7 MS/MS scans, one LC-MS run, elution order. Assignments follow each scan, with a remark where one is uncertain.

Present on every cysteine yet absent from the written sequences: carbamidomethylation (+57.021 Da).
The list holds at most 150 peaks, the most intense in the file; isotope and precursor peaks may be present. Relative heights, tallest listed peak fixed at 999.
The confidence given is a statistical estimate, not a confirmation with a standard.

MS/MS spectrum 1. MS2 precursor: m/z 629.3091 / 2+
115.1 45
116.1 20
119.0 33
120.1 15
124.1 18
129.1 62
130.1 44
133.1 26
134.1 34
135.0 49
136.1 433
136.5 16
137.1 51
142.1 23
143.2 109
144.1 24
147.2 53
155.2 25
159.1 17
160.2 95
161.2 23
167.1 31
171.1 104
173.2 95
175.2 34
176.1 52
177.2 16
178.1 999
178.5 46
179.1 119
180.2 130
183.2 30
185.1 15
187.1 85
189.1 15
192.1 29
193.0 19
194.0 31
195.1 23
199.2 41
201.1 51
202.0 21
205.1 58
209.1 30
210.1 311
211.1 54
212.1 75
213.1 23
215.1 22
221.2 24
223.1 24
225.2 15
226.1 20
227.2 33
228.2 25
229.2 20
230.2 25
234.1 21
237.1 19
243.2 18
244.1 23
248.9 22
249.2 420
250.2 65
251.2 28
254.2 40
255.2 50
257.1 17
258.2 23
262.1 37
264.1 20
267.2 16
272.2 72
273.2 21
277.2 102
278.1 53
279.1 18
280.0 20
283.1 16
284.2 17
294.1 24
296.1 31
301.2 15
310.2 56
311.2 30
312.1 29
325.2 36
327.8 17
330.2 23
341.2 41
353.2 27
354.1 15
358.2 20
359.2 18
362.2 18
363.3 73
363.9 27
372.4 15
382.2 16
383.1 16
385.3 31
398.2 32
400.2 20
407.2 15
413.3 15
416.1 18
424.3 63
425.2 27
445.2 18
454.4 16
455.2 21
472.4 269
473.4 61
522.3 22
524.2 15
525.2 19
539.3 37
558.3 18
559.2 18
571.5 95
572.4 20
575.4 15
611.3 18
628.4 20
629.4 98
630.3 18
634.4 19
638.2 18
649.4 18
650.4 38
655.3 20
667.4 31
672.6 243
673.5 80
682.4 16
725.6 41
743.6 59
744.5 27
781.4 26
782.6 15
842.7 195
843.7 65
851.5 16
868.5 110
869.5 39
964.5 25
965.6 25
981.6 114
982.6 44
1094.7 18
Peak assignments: 147.2 is y1, 249.2 is a2, 277.2 is b2, 310.2 is y2, 424.3 is y3, 522.3 is y4-17, 539.3 is y4, 650.4 is y5-17, 667.4 is y5, 781.4 is y6, 868.5 is y7, 869.5 is y7 13C, 981.6 is y8, 982.6 is y8 13C
Interpretation: YLLSNQDNYK, 98%

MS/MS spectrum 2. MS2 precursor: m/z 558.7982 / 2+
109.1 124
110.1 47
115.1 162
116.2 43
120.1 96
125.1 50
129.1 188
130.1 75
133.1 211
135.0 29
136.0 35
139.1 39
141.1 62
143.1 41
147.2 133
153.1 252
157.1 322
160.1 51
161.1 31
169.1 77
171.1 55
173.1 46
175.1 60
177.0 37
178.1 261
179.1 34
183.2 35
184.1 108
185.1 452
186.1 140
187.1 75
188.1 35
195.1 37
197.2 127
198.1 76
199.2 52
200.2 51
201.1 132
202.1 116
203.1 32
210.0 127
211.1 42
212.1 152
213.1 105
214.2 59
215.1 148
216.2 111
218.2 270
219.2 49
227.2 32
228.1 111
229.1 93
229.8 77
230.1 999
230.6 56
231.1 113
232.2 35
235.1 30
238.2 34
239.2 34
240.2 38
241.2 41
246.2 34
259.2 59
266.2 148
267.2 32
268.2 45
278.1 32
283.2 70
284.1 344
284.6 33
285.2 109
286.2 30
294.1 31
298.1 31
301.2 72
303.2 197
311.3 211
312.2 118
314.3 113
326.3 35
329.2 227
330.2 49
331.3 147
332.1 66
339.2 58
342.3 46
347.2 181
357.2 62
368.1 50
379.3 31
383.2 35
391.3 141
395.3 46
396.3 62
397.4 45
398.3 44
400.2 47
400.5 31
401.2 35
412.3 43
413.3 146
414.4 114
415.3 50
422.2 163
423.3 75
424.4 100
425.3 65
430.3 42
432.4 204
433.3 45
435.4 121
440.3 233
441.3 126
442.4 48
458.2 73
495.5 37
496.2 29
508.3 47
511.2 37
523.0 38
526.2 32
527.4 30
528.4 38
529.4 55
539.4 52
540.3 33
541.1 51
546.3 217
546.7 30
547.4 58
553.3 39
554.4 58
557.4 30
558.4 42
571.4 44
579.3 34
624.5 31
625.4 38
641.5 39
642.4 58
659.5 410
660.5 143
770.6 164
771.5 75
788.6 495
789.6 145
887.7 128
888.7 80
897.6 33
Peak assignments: 129.1 is y1-18, 147.2 is y1, 212.1 is b2-18, 218.2 is y2, 230.1 is b2, 301.2 is a3, 311.3 is b3-18, 314.3 is y3-17, 329.2 is b3, 331.3 is y3, 430.3 is a4, 432.4 is y4, 433.3 is y4 13C, 440.3 is b4-18, 458.2 is b4, 529.4 is y5-17, 546.3 is y5, 553.3 is b5-18, 641.5 is y6-18, 642.4 is y6-17, 659.5 is y6, 660.5 is y6 13C, 788.6 is y7, 789.6 is y7 13C, 887.7 is y8, 888.7 is y8 13C
Interpretation: N[Deamidated]NVELNTLAK, 60%; or NN[Deamidated]VELNTLAK, 40%
The site of the modification is ambiguous.

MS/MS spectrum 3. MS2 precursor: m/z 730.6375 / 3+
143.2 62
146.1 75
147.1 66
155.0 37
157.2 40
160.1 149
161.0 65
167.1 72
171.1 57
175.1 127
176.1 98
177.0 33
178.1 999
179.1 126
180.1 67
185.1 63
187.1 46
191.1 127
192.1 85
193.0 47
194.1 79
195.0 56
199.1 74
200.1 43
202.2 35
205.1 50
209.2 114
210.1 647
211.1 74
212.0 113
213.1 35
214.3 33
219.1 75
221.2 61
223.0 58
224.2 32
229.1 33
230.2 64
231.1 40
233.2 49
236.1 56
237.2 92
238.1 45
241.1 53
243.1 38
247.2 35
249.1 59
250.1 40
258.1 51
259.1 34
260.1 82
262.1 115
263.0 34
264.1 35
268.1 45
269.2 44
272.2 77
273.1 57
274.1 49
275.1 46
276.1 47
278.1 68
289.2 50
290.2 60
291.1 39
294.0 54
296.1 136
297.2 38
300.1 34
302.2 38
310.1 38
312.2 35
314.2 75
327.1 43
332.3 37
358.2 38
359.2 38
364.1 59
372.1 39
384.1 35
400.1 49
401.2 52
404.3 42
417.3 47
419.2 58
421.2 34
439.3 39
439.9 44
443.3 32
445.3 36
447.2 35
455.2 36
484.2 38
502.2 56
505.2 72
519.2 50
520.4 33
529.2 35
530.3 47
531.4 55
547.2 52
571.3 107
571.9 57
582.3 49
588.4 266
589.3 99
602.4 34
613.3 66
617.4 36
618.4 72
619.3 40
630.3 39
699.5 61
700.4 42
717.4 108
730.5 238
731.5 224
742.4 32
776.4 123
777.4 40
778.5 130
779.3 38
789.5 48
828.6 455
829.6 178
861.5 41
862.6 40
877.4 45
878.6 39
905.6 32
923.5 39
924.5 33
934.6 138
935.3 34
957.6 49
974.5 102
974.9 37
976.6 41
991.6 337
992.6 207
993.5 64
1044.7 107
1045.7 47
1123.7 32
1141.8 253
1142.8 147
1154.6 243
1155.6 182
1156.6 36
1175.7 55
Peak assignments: 175.1 is y1, 202.2 is a2, 209.2 is y3^2, 230.2 is b2, 358.2 is b3, 417.3 is y3, 531.4 is y4, 571.3 is y5-17, 588.4 is y5, 589.3 is y5 13C, 717.4 is y6, 776.4 is b6, 777.4 is b6 13C, 877.4 is y7, 923.5 is b7, 934.6 is y8, 974.5 is y9-17, 991.6 is y9, 992.6 is y9 13C, 1154.6 is y10, 1155.6 is y10 13C
Interpretation: TQQCEEFIYGGCEGNQNR, 99%

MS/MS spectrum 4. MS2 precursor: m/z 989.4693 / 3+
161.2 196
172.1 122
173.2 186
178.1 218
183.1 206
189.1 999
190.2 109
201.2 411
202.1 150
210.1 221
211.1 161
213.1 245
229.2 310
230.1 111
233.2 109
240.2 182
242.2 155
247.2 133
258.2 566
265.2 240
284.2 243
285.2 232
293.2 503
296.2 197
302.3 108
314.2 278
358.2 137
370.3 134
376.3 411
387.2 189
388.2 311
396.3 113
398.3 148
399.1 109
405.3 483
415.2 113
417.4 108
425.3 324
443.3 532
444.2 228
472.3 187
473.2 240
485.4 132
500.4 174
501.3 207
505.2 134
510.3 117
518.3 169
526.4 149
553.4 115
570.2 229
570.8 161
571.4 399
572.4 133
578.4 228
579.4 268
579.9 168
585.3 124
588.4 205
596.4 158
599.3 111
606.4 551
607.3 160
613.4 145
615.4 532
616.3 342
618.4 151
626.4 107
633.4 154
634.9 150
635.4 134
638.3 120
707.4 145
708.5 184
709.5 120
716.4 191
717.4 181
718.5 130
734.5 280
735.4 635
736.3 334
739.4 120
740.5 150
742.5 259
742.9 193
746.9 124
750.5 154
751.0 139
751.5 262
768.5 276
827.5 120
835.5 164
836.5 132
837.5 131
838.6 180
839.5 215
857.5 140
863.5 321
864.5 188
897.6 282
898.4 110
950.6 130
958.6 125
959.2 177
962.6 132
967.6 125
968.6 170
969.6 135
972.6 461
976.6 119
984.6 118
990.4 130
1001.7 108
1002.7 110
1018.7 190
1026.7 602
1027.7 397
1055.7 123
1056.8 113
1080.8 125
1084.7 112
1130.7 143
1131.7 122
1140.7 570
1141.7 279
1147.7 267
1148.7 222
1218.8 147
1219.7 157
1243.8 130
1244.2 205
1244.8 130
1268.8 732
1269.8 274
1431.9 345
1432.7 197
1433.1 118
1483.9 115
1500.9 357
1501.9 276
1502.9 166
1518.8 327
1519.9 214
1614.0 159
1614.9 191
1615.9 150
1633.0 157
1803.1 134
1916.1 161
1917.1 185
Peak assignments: 161.2 is a2, 189.1 is y2 or b2, 302.3 is b3, 417.4 is b4, 613.4 is b6-18, 634.9 is b11^2, 750.5 is b7-18, 768.5 is b7 or y14^2, 897.6 is b8, 958.6 is b17^2, 1026.7 is b9, 1027.7 is b9 13C, 1140.7 is b10, 1141.7 is b10 13C, 1147.7 is y10-17, 1148.7 is y10-17 13C, 1243.8 is b22^2, 1268.8 is b11, 1269.8 is b11 13C, 1431.9 is b12, 1432.7 is b12 13C, 1518.8 is b13, 1519.9 is b13 13C, 1803.1 is b16, 1916.1 is b17, 1917.1 is b17 13C
Interpretation: TSIDLTHEENQYSIGNLKPDTEYEVA, 90%

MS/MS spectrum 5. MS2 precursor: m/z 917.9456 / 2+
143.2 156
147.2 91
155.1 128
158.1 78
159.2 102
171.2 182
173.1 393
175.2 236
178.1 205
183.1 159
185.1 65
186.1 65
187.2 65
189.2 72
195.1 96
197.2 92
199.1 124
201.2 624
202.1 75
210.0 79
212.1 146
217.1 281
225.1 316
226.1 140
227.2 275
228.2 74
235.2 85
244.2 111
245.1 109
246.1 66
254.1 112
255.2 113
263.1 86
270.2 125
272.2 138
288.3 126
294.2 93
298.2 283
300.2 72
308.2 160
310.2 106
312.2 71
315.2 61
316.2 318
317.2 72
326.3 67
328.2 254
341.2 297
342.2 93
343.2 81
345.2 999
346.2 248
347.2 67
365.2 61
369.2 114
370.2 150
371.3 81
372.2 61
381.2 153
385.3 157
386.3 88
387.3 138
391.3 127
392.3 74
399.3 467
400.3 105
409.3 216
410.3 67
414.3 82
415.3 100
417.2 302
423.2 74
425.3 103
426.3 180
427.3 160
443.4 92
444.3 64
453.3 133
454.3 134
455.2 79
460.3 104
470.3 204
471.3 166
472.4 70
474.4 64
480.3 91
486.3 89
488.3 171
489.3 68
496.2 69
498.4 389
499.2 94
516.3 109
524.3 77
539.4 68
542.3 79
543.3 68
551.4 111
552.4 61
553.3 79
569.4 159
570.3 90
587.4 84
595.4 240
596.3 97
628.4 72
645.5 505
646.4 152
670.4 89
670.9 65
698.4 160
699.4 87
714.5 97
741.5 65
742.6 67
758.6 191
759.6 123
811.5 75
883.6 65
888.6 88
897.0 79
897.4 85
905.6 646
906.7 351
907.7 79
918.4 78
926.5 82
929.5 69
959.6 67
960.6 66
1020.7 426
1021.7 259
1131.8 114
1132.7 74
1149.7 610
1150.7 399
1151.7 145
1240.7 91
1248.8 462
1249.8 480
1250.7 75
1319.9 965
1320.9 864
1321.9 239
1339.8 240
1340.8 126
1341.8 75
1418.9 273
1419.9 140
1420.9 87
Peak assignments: 173.1 is a2, 175.2 is y1, 183.1 is b2-18, 201.2 is b2, 288.3 is a3 or y2, 298.2 is b3-18, 316.2 is b3, 345.2 is y3, 399.3 is b4-18, 400.3 is b4-18 13C, 417.2 is b4, 443.4 is y4-17, 460.3 is y4, 488.3 is a5, 498.4 is b5-18, 499.2 is b5-18 13C, 516.3 is b5, 569.4 is b6-18, 587.4 is b6, 628.4 is y6-17, 645.5 is y6, 646.4 is y6 13C, 741.5 is y7-17, 758.6 is y7, 888.6 is y8-17, 905.6 is y8, 906.7 is y8 13C, 1020.7 is y9, 1021.7 is y9 13C, 1149.7 is y10, 1150.7 is y10 13C, 1248.8 is y11, 1319.9 is y12, 1320.9 is y12 13C, 1418.9 is y13, 1419.9 is y13 13C
Interpretation: AEDTVAVEDFLGQN[Deamidated]GLR, 99%

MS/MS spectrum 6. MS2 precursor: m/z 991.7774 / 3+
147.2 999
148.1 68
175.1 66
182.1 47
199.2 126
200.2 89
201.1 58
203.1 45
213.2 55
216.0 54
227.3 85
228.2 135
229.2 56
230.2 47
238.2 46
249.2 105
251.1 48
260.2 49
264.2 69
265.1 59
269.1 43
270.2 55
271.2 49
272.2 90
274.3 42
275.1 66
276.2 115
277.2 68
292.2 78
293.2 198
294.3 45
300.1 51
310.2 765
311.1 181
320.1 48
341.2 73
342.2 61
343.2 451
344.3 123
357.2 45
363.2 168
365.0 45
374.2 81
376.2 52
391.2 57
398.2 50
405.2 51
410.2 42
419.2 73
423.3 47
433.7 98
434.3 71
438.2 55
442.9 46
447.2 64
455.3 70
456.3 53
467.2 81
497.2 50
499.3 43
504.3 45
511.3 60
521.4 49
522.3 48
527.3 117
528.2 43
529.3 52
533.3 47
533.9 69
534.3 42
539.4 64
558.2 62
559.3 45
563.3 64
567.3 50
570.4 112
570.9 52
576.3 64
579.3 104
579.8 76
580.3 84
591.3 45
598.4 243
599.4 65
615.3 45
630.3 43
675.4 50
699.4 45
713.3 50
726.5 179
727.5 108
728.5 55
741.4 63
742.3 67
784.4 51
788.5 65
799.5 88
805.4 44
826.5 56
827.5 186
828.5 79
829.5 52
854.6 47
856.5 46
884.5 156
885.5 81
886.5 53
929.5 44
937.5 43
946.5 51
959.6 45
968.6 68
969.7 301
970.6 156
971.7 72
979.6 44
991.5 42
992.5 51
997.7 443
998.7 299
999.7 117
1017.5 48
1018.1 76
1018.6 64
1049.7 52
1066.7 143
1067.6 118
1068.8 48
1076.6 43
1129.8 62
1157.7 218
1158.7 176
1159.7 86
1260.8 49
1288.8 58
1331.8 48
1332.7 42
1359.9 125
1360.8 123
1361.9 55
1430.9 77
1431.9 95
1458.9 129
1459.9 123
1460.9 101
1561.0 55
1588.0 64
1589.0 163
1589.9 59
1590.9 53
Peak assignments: 147.2 is y1, 228.2 is b2, 293.2 is y2-17, 310.2 is y2, 343.2 is b3, 527.3 is b5, 528.2 is b5 13C, 570.4 is a6 or b11-18^2, 579.3 is y5 or b11^2, 598.4 is b6, 599.4 is b6 13C, 726.5 is b7, 727.5 is b7 13C, 799.5 is a8, 827.5 is b8, 828.5 is b8 13C, 884.5 is b9, 885.5 is b9 13C, 937.5 is b18^2, 969.7 is a10, 979.6 is b10-18, 997.7 is b10, 998.7 is b10 13C, 1017.5 is b19^2, 1157.7 is b11, 1158.7 is b11 13C, 1359.9 is b13, 1360.8 is b13 13C, 1458.9 is b14, 1459.9 is b14 13C
Interpretation: RADPSAQTGICMAVEGDNCVFDGVIYQ, 99%

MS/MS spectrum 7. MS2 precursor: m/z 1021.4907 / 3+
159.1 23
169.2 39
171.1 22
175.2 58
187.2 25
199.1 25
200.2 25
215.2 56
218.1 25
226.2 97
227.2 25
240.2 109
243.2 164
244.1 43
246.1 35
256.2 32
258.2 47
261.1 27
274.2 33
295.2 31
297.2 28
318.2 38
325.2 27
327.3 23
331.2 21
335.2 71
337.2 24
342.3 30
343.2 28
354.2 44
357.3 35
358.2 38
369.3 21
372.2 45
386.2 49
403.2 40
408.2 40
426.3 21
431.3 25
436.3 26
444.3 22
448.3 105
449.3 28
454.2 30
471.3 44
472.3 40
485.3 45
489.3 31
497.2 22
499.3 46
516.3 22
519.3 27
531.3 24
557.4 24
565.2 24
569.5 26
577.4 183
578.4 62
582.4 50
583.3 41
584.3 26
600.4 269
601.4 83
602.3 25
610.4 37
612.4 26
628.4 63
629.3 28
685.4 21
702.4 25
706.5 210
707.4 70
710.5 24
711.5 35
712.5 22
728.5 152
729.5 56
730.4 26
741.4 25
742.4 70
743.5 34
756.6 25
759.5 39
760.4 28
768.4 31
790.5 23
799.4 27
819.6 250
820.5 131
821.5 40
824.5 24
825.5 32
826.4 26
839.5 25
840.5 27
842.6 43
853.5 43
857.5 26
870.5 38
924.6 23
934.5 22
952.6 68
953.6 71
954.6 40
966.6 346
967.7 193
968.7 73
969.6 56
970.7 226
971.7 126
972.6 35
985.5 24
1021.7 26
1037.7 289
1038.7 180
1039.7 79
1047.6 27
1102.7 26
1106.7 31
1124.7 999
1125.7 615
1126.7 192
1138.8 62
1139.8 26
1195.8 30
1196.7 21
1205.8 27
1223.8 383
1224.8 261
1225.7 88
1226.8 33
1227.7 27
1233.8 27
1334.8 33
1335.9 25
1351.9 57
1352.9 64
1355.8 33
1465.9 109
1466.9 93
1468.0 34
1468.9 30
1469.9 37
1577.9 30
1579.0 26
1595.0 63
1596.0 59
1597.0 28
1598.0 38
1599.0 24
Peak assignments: 175.2 is y1, 243.2 is b2, 335.2 is y2, 448.3 is y3, 449.3 is y3 13C, 569.5 is b5, 577.4 is y4, 578.4 is y4 13C, 706.5 is y5, 707.4 is y5 13C, 819.6 is y6, 820.5 is y6 13C, 842.6 is b8, 952.6 is b9-18, 966.6 is y7, 967.7 is y7 13C, 970.7 is b9, 971.7 is b9 13C, 1037.7 is y8, 1038.7 is y8 13C, 1124.7 is y9, 1125.7 is y9 13C, 1138.8 is b11, 1139.8 is b11 13C, 1195.8 is b12, 1196.7 is b12 13C, 1205.8 is y10-18, 1223.8 is y10, 1224.8 is y10 13C, 1351.9 is y11, 1355.8 is b13, 1465.9 is y12, 1466.9 is y12 13C, 1595.0 is y13, 1596.0 is y13 13C, 1598.0 is b15, 1599.0 is b15 13C
Interpretation: IEKPTGSEQPAGCLENQVSAFLEEICR, 98%

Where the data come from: Digestion enzyme: trypsin. These are HCD spectra. Low-resolution MS/MS; allow 0.5 m/z on fragment masses.